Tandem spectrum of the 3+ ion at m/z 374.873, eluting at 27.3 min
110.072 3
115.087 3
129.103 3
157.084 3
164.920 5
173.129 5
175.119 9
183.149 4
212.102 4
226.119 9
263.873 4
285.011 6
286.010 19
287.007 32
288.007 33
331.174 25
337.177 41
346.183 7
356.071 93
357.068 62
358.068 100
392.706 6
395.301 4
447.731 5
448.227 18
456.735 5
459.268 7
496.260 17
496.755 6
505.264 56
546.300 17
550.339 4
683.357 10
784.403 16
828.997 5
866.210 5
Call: LPQTHSLGNR, secure
Mods: none | Elemental formula: C47H79N17O15 | Calculated monoisotopic mass: 1121.5942 Da | Intensity explained: 34% | Bonds covered: 8 of 9 | Measured neutral mass: 1121.597 Da | Residues the ladder does not order: G8-N9
Identified fragments: 110.072 -> immonium H | 175.119 -> y1 | 183.149 -> a2 | 337.177 -> y9+++ | 346.183 -> y3 | 392.706 -> y7++ | 447.731 -> y8-H2O++ | 448.227 -> y8-NH3++ | 456.735 -> y8++ | 459.268 -> y4 | 496.260 -> y9-H2O++ | 505.264 -> y9++ | 546.300 -> y5 | 683.357 -> y6 | 784.403 -> y7

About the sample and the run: Species sampled: Homo sapiens. Peptides were fragmented with HCD.